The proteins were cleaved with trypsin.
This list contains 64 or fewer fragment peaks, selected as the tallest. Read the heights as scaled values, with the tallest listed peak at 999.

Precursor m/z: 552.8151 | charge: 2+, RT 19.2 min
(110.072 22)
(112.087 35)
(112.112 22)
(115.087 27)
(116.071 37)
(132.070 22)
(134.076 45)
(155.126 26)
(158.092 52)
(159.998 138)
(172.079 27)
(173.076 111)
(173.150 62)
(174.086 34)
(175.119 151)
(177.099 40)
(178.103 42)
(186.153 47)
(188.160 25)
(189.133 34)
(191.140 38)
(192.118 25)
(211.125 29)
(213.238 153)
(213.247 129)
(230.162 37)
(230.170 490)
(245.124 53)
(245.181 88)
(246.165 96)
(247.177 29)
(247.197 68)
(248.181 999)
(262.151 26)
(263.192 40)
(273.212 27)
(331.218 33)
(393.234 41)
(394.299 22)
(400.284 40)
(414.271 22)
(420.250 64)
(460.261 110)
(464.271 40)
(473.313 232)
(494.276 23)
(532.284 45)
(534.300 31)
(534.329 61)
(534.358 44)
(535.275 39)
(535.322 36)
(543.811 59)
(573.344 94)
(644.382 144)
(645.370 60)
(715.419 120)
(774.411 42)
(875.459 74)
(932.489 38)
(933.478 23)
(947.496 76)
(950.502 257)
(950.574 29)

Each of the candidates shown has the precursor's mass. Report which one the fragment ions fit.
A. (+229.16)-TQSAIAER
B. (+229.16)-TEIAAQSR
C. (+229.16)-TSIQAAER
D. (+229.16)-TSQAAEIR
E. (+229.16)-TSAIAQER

Best fit: B
How many b and y ions does each candidate match? 3 for A, 10 for B, 3 for C, 3 for D and 3 for E.

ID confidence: 99%
Peak labels: {"imm. R-NH3": 112.087, "y(1)-NH3": 158.092, "y(1)": 175.119, "tag ion": 230.170, "y(2)-NH3": 245.124, "y(2)": 262.151, "b(1)": 331.218, "b(2)": 460.261, "y(5)": 532.284, "parent-H2O^2": 543.811, "b(3)": 573.344, "b(4)": 644.382, "y(6)": 645.370, "b(5)": 715.419, "y(7)": 774.411}